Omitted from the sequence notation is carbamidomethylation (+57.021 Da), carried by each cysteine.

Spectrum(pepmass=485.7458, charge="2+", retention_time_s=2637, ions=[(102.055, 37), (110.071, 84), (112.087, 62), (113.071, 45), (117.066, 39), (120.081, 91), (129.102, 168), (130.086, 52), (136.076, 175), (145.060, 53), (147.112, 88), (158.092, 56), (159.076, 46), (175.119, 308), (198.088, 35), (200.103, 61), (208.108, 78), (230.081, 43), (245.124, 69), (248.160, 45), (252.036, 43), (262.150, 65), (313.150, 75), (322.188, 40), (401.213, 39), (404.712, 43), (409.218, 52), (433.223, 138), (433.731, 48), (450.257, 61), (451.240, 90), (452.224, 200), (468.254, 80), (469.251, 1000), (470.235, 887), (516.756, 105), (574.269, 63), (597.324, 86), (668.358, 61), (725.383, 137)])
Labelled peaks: 147.112 (y(1) +K); 248.160 (y(2) +T); 450.257 (y(4) +TT); 597.324 (y(5) +F); 668.358 (y(6) +A); 725.383 (y(7) +G); 145.060 (b(2) +SG); 129.102 (y(1)-18); 130.086 (y(1)-17); 404.712 (y(8)-18^2); 117.066 (a(2)); 120.081 (Imm-F)
Interpretation: SGTGAFTTTK [0.99]
PTMs: none; Calculated monoisotopic mass: 969.4767 Da; Precursor mass error: +0.3 ppm; Protein match: Cytospin-B (SPECC1, Q5M775); Neutral mass: 969.477 Da; Residues whose order the peaks leave open: S1-G2

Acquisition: The sample was sourced from Homo sapiens. Conditions of this sample: strain: primary erythroid progenitor (CFU-E) cells; material: whole cell lysate; clinical group: healthy donor; treatment: unstimulated, growth factor deprived; method: label-free LC-MS/MS, Q Exactive. Digestion enzyme: trypsin. The spectra were recorded with HCD fragmentation.